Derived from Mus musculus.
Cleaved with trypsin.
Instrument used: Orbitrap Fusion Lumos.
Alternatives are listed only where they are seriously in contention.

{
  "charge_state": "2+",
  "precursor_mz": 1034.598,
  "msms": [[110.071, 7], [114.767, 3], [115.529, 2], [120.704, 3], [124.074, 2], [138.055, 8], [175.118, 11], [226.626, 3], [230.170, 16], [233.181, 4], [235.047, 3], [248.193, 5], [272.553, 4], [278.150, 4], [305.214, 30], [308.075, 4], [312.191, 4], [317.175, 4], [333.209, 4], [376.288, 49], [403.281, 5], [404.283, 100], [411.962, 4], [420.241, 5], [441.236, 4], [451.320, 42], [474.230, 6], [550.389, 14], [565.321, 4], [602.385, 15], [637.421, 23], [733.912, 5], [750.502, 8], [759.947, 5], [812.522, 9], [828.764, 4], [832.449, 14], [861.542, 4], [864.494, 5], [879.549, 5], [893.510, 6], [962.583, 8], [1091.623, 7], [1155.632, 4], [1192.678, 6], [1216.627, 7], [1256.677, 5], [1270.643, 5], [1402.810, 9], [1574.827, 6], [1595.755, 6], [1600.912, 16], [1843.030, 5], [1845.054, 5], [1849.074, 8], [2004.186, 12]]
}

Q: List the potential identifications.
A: [TMTpro]-VPTPITEM[Oxidation]EISVK[TMTpro] - 0.99

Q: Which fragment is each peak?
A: cleaved tag (305.214), internal TPI (312.191), a1 (376.288), b1 (404.283), internal PITE (441.236), y1 (451.320), y2 (550.389), b3 (602.385), y3 (637.421), y10++ (733.912), y4 (750.502), b5 (812.522), y5-H2O (861.542), y5 (879.549), y6-CH4SO (962.583), y7-CH4SO (1091.623), y7 (1155.632), y8-CH4SO (1192.678), y8 (1256.677), y10-CH4SO (1402.810), y12-CH4SO (1600.912)

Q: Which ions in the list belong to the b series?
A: b1, b3 and b5.

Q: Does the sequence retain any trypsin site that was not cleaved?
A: Zero missed sites.